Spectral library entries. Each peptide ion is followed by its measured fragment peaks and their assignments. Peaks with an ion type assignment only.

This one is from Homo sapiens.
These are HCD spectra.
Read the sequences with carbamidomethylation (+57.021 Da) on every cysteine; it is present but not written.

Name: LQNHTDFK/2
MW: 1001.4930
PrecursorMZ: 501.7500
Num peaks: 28
110.072 61 immonium H
120.081 125 immonium F
129.102 507 y1-H2O
130.086 187 y1-NH3
147.113 331 y1
225.123 126 b2-NH3
242.151 189 b2
252.109 133 int(NH)
276.171 118 y2-H2O
294.181 999 y2
354.142 91 int(HTD)
409.210 51 y3
436.206 89 y7-H2O++
436.701 186 y7-NH3++
445.211 31 y7++
465.256 76 a4
468.184 226 int(NHTD)
493.249 100 b4
510.256 162 y4
647.314 142 y5
691.316 89 b6-H2O
692.306 118 b6-NH3
709.327 398 b6
743.344 54 y6-H2O
744.330 103 y6-NH3
761.357 408 y6
856.390 67 b7
872.395 124 y7-NH3
Reliability: 90%